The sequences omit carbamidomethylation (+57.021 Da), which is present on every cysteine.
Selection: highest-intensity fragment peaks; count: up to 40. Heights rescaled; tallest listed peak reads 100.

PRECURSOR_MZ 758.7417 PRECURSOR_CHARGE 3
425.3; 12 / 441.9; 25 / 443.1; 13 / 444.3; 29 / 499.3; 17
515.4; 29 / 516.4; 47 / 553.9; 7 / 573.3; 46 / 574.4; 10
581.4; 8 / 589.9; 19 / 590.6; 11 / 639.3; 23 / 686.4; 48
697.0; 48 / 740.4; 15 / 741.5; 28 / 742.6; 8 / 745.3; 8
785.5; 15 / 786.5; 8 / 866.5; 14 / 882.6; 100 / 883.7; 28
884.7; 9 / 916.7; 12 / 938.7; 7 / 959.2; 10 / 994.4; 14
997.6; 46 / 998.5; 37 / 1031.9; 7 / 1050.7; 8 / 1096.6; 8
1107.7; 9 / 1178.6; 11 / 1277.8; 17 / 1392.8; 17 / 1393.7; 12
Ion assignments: 441.9 -> y8^2, 444.3 -> y4, 499.3 -> y9^2, 516.4 -> y14^3, 573.3 -> y5, 574.4 -> y5+i, 589.9 -> b12^2, 639.3 -> b13^2, 686.4 -> y6, 697.0 -> b14^2, 745.3 -> b15^2, 785.5 -> y7, 786.5 -> y7+i, 882.6 -> y8, 883.7 -> y8+i, 994.4 -> y19^2, 997.6 -> y9, 998.5 -> y9+i, 1050.7 -> b21^2, 1096.6 -> y10, 1107.7 -> b11, 1178.6 -> b12, 1277.8 -> b13, 1392.8 -> b14 or y13-NH3
Top hit: TSVAANPSHLEAVDPVLEGIVR
Confidence in the match: high, 90%
Chemical formula: C99H164N28O33; Calculated mass: 2273.2016 Da; Intensity explained: 76%; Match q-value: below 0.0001; Protein: Alpha-ketoglutarate decarboxylase (kgd, U1F1W3); Residues: 637-658; Measured neutral mass: 2273.203 Da

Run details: The analysed material came from Cutibacterium granulosum DSM 20700. Proteolytic enzyme: trypsin. The measurements used Orbitrap Fusion Lumos as the mass spectrometer and CID for fragmentation. Fragment m/z values are accurate only to about 0.5.